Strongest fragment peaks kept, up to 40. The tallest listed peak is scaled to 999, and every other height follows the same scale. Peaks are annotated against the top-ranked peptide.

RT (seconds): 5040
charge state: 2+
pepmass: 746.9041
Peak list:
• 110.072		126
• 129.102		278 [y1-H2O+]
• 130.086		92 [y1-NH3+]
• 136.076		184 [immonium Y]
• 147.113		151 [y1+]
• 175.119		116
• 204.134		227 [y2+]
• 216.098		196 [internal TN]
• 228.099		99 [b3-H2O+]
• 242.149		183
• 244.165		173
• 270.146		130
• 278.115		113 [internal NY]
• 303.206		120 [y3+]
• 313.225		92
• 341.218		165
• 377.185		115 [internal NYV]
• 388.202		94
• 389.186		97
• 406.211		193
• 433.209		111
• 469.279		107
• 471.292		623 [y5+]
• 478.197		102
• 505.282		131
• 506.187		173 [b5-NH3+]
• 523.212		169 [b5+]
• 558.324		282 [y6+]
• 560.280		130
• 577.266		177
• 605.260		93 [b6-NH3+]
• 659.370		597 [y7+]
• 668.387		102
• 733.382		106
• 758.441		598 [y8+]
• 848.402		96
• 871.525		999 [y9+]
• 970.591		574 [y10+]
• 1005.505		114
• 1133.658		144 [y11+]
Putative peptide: GSTNYVLVTSPAVGK
How sure: 0.99
Chemical formula: C66H109N17O22; Theoretical neutral mass: 1491.7933 Da; Precursor error: +0.2 ppm; Matched intensity: 70%; Cleavages seen: 10 of 14; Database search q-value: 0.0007; Precursor neutral mass: 1491.794 Da

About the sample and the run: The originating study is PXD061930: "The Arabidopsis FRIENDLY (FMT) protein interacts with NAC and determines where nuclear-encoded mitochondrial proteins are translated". Sample origin: Arabidopsis thaliana. Recorded for this sample: material: seedlings; time: 8 days growth, 6 h biotin labelling; medium: liquid medium; extract: streptavidin-purified biotinylated proteins, on-bead trypsin digest. Proteins were cut into peptides with trypsin. Instrument for these spectra: Q Exactive Plus.